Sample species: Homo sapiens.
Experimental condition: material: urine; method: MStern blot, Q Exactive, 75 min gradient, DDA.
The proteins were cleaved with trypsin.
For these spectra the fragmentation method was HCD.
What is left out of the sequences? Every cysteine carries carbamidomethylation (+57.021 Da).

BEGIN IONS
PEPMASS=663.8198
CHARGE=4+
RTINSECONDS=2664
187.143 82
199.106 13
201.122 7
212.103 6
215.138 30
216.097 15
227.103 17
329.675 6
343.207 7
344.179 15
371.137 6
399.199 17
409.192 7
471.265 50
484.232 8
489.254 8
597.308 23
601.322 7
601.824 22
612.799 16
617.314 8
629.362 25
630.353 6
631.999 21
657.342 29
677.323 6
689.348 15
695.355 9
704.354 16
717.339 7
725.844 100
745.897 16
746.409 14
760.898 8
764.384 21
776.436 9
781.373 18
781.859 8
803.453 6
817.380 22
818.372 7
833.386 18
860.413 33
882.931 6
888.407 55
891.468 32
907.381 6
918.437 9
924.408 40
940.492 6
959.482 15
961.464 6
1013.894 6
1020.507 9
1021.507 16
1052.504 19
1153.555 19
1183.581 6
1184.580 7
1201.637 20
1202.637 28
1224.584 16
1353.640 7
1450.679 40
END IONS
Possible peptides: {"RSVQWCAVSQPEATKCFQWQR": "very high, 99%"}
PTMs: only the fixed ones; Elemental formula: C115H174N36O33S2; Protein match: Lactotransferrin (LTF, P02788); Position in protein: 23-43; Observed mass: 2651.250 Da; Residues whose order the peaks leave open: R1-V3, S9-Q10, W19-R21
Peak labels:
| m/z | ion |
|---|---|
| 489.254 | y3 |
| 617.314 | y4 |
| 764.384 | y5 |
| 924.408 | y6 |
| 1052.504 | y7 |
| 1153.555 | y8 |
| 1224.584 | y9 |
| 612.799 | y9(2+) |
| 1353.640 | y10 |
| 677.323 | y10(2+) |
| 1450.679 | y11 |
| 725.844 | y11(2+) |
| 484.232 | y11(3+) |
| 833.386 | y13(2+) |
| 882.931 | y14(2+) |
| 918.437 | y15(2+) |
| 343.207 | b3 |
| 471.265 | b4 |
| 657.342 | b5 |
| 817.380 | b6 |
| 409.192 | b6(2+) |
| 888.407 | b7 |
| 907.381 | y6-NH3 |
| 717.339 | y11-NH3(2+) |
| 781.373 | y12-NH3(2+) |
| 860.413 | a7 |
| 199.106 | PE-CO internal |
| 216.097 | SQ internal |
| 227.103 | PE internal |